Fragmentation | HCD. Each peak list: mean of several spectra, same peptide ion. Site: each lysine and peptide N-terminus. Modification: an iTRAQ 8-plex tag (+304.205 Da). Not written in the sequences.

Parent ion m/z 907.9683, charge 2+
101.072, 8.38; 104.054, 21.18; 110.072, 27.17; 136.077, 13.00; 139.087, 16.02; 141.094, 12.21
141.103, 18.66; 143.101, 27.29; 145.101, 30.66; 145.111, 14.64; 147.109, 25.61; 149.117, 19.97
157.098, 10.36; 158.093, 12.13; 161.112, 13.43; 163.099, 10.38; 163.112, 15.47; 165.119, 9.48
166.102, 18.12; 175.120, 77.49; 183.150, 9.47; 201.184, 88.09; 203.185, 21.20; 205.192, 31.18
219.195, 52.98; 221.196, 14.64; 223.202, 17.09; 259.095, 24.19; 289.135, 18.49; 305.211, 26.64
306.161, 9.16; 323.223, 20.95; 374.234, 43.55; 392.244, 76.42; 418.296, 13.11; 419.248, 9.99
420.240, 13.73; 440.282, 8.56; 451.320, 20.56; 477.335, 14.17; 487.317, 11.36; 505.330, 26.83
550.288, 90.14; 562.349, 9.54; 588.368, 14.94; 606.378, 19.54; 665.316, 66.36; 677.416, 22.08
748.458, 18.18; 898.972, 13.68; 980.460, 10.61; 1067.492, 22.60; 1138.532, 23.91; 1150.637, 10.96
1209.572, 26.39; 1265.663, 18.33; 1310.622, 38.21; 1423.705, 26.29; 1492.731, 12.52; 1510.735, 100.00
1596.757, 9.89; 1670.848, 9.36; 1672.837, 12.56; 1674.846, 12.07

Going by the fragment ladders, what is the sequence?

With m/z 907.9683 and charge 2+, the precursor has a neutral mass of 1813.922 Da.

y series read C-terminus first; origin at water plus a proton (19.018):
y1 175.120: +156.102 = R
y2 306.161: +131.041 = M
y3 419.248: +113.087 = L/I
y4 550.288: +131.040 = M
y5 665.316: +115.028 = D
y? 980.460: +315.144 = a gap (residues unknown)
y? 1067.492: +87.032 = S
y? 1138.532: +71.040 = A
y? 1209.572: +71.040 = A
y? 1310.622: +101.050 = T
y? 1423.705: +113.083 = L/I
Going from the last y ion to the whole peptide (MH+): 391.22 = S with the terminal +304.21

The b series is read from the N-terminus and starts from a proton (1.007):
b1 392.244: +391.237 = S with the terminal +304.21
b2 505.330: +113.086 = L/I
b3 606.378: +101.048 = T
b4 677.416: +71.038 = A
b5 748.458: +71.042 = A
b? 1150.637: +402.179 = a gap (residues unknown)
b? 1265.663: +115.026 = D

Putting the steps together: SLTAAS[gap 315.144]DMLMR. This is not a full sequence. I and L are not distinguished.

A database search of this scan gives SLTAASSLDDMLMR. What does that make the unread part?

315.144 = SLD (calculated 315.143)
Its calculated mass is 1813.922 Da, and the precursor gives 1813.922.

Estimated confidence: confident, 99%
Assigned peaks: Imm-M (104.054), y1-NH3 (158.093), y1 (175.120), y2-NH3 (289.135), whole tag (305.211), y2 (306.161), b1 (392.244), y3 (419.248), a2 (477.335), b2-H2O (487.317), b2 (505.330), y4 (550.288), b3-H2O (588.368), b3 (606.378), y5 (665.316), b4 (677.416), b5 (748.458), parent-H2O(2+) (898.972), y8 (980.460), y9 (1067.492), y10 (1138.532), b9 (1150.637), y11 (1209.572), b10 (1265.663), y12 (1310.622), y13 (1423.705)